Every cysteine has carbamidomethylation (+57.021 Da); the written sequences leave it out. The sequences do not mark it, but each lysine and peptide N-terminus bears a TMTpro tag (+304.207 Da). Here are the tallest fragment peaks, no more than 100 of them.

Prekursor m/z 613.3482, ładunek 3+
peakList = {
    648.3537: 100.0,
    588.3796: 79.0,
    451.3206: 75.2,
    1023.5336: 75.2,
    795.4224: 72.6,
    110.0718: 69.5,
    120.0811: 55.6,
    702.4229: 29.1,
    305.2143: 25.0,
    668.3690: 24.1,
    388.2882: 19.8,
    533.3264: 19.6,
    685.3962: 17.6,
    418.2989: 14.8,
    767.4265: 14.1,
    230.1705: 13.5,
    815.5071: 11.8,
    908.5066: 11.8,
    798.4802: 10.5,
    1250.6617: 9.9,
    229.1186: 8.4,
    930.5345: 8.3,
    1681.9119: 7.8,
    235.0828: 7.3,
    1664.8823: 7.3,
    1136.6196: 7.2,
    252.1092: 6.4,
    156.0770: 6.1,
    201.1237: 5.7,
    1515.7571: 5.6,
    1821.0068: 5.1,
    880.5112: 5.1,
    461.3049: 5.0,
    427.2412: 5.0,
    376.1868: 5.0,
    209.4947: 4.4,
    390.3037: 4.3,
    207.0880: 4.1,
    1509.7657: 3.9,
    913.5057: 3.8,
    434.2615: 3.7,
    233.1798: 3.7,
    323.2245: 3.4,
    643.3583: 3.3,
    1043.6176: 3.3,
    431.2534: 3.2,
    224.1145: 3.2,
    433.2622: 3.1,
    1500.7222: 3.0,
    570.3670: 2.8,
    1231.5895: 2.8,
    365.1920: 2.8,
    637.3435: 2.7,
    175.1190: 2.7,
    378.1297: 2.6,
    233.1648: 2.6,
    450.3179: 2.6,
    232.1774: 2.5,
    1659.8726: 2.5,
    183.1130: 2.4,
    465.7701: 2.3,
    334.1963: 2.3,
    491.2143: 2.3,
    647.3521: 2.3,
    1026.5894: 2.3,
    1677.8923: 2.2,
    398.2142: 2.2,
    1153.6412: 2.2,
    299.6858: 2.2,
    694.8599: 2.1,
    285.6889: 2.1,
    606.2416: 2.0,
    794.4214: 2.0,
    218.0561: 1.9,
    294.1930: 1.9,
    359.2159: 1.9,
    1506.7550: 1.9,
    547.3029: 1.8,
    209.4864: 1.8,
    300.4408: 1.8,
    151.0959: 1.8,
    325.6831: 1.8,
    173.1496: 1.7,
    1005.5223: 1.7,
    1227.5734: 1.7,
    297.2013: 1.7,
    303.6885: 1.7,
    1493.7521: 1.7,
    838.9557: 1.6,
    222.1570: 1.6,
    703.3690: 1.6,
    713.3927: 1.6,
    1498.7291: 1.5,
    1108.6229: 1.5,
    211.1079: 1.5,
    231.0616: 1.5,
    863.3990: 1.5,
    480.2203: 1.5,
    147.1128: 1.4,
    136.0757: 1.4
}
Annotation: imm H (110.0718), imm F (120.0811), internal-LD-CO (201.1237), internal-NH-CO (224.1145), internal-LD (229.1186), internal-DD (231.0616), internal-NH (252.1092), whole tag (305.2143), internal-LNH (365.1920), internal-DFL (376.1868), internal-DDF (378.1297), a1+ (390.3037), b1+ (418.2989), y1+ (451.3206), y5++ (465.7701), internal-DLNH (480.2203), internal-DDFL (491.2143), b2+ (533.3264), y2-H2O+ (570.3670), y2+ (588.3796), b3+ (648.3537), y3-NH3+ (685.3962), y3+ (702.4229), a4+ (767.4265), b4+ (795.4224), y4-NH3+ (798.4802), y4+ (815.5071), a5+ (880.5112), b5+ (908.5066), y5-NH3+ (913.5057), y5+ (930.5345), b6-H2O+ (1005.5223), b6+ (1023.5336), y6-NH3+ (1026.5894), y6+ (1043.6176), a7+ (1108.6229), b7+ (1136.6196), b8+ (1250.6617)
Proposed peptide: LDDFLDLNHK
Reliability: confident, 99%
Runners-up: none
Mods: only the fixed ones
Theoretical neutral mass: 1837.0231 Da
Bond coverage: 9 of 9
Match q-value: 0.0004
From protein: Ubiquitin-like domain-containing CTD phosphatase 1 (UBLCP1, Q8WVY7)
Position in protein: 297-306
Species: Homo sapiens
Observed mass: 1837.023 Da

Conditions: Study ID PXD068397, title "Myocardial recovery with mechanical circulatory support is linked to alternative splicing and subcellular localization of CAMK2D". The sample under study is from Homo sapiens. The protease here was trypsin. Acquired on Q Exactive HF-X. These are deconvoluted peaks, so an ion of higher charge, the precursor included, can appear at its 1+ m/z.